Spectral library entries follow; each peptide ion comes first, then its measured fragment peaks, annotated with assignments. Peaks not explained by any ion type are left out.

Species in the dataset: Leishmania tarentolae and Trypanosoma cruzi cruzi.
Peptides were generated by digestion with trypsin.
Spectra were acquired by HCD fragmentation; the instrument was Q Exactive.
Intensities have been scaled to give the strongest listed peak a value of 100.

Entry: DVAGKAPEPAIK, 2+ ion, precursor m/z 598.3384
84.045;23.3 Imm-E-H2O
84.081;38.5 Imm-K-NH3
86.097;68.5 Imm-L/I
102.055;25.5 Imm-E
129.102;95.2 y1-H2O
130.086;43.0 y1-NH3
147.113;54.6 y1
169.097;14.1 internal-AP
186.123;21.3 internal-GK
187.108;100.0 a2
215.102;44.7 b2
257.160;14.5 internal-AGK
260.198;13.3 y2
282.181;11.7 internal-PAI
286.139;13.6 b3
328.199;16.0 internal-AGKA
428.286;47.3 y4
654.381;42.0 y6
725.420;27.9 y7
910.529;19.4 y9
981.571;24.2 y10
Match confidence: 99%

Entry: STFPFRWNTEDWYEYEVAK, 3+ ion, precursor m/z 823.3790
171.077;45.9 b2-H2O
189.087;58.9 b2
200.140;15.3 y2-H2O
217.134;13.0 internal-FP-CO
218.150;68.1 y2
245.129;9.2 internal-FP
265.119;12.5 internal-YE-CO
274.118;15.5 internal-DW-CO
293.113;41.4 internal-YE
302.113;13.3 internal-DW
317.218;45.0 y3
318.145;69.9 b3-H2O
392.182;11.4 internal-YEV
401.231;15.9 internal-PFR
404.146;7.9 internal-EYE-H2O
422.155;17.7 internal-EYE
446.261;28.0 y4
585.221;12.5 internal-YEYE
587.311;8.8 internal-PFRW
609.324;57.1 y5
701.353;12.4 internal-PFRWN
720.362;11.0 y6-H2O
736.377;11.2 b6
738.367;75.6 y6
901.431;100.0 y7
1036.504;10.0 b8
1058.473;10.3 y16-NH3^2+
1066.993;70.6 y16^2+
1087.508;40.8 y8
1140.527;18.2 y17^2+
1202.536;47.8 y9
1266.586;11.4 b10
1331.584;12.1 y10
1381.619;46.2 b11
Match confidence: 99%

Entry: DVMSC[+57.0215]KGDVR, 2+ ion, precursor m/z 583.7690
84.081;6.3 Imm-K-NH3
104.053;28.4 Imm-M
112.088;2.6 Imm-R-NH3
133.043;2.4 Imm-C(cam)
175.119;11.8 y1
187.108;56.2 a2
191.086;2.3 internal-MS-CO
215.103;30.9 b2
219.081;2.3 internal-MS
248.070;3.4 internal-SC[+57.0215]
257.162;3.3 y2-NH3
274.188;100.0 y2
289.133;4.8 internal-C[+57.0215]K
301.152;2.4 internal-KGD
346.143;6.7 b3
415.165;1.7 b4-H2O
433.179;2.6 b4
446.236;9.5 y4
461.182;2.4 internal-C[+57.0215]KGD
476.721;4.3 y8^2+
574.332;9.2 y5
734.362;7.8 y6
778.320;3.4 b7
821.394;26.3 y7
893.350;16.0 b8
952.437;18.9 y8
Match confidence: 99%